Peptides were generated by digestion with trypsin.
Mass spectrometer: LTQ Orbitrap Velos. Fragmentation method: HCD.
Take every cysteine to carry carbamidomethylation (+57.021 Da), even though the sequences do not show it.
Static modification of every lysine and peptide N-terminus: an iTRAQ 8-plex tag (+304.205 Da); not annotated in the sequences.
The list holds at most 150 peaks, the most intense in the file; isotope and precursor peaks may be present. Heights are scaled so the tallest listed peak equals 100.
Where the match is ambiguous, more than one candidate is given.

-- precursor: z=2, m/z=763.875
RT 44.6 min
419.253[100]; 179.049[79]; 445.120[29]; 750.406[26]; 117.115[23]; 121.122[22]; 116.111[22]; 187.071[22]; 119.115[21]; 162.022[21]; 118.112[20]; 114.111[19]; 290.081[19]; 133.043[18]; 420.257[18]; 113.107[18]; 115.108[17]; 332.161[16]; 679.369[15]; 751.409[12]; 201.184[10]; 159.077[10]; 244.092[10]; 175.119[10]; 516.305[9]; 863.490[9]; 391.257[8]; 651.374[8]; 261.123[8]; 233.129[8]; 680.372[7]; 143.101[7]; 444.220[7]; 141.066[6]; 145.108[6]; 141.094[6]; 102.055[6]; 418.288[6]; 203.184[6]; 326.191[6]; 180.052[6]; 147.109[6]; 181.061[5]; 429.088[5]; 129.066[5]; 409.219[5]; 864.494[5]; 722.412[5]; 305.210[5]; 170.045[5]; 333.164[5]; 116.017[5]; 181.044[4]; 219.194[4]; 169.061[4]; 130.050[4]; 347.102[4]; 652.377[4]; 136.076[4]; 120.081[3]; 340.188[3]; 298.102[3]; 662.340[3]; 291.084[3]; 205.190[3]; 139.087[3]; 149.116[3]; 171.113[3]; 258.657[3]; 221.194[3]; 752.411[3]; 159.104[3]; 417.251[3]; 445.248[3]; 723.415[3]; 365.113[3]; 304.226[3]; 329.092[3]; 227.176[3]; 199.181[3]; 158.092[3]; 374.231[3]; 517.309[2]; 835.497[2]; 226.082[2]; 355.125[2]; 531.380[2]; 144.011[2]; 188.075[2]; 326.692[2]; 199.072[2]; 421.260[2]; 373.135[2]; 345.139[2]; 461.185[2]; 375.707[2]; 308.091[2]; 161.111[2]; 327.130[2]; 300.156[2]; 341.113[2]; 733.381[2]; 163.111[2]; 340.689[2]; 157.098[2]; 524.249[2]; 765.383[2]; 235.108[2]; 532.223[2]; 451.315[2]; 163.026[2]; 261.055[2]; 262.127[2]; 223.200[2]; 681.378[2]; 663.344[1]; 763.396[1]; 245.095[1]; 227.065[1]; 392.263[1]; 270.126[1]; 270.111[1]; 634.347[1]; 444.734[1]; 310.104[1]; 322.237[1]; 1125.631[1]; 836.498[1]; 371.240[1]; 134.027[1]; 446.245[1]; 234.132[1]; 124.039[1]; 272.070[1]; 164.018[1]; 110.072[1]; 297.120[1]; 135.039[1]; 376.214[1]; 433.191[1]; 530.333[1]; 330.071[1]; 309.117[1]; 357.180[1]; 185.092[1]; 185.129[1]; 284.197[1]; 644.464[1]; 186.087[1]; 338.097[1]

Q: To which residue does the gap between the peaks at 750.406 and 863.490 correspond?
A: A residue mass of 113.084, that of leucine or isoleucine (L/I), matches the observed gap of 113.084.

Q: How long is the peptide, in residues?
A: Residues: 11.

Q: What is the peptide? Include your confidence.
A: NPYALLGEGEC [secure]

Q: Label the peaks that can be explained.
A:
m/z 419.253: b1
m/z 179.049: y1
m/z 750.406: b4
m/z 117.115: reporter
m/z 121.122: reporter
m/z 116.111: reporter
m/z 187.071: internal GE
m/z 119.115: reporter
m/z 118.112: reporter
m/z 114.111: reporter
m/z 290.081: y2-H2O
m/z 133.043: immonium C(cam)
m/z 420.257: b1 M+1
m/z 113.107: reporter
m/z 115.108: reporter
m/z 332.161: internal PYA
m/z 679.369: b3
m/z 751.409: b4 M+1
m/z 159.077: internal GE-CO
m/z 244.092: internal GEG
m/z 516.305: b2
m/z 863.490: b5
m/z 391.257: a1
m/z 651.374: a3
m/z 261.123: internal PY
m/z 233.129: internal PY-CO
m/z 680.372: b3 M+1
m/z 102.055: immonium E
m/z 180.052: y1 M+1
m/z 864.494: b5 M+1
m/z 722.412: a4
m/z 305.210: whole tag
m/z 333.164: internal PYA M+1
m/z 169.061: internal GE-H2O
m/z 347.102: y3-H2O
m/z 652.377: a3 M+1
m/z 136.076: immonium Y
m/z 662.340: b3-NH3
m/z 291.084: y2-H2O M+1
m/z 171.113: internal LG
m/z 752.411: b4 M+2
m/z 445.248: internal PYAL
m/z 723.415: a4 M+1
m/z 365.113: y3
m/z 227.176: internal LL
m/z 199.181: internal LL-CO
m/z 517.309: b2 M+1
m/z 835.497: a5
m/z 226.082: internal GEG-H2O
m/z 188.075: internal GE M+1
m/z 421.260: b1 M+2
m/z 373.135: internal GEGE
m/z 308.091: y2
m/z 300.156: internal LGE
m/z 733.381: b4-NH3
m/z 235.108: internal YA
m/z 262.127: internal PY M+1
m/z 681.378: b3 M+2
m/z 663.344: b3-NH3 M+1
m/z 245.095: internal GEG M+1
m/z 392.263: a1 M+1
m/z 836.498: a5 M+1
m/z 446.245: internal PYAL M+1
m/z 234.132: internal PY-CO M+1
m/z 357.180: internal LGEG
m/z 185.129: internal AL
m/z 284.197: internal LLG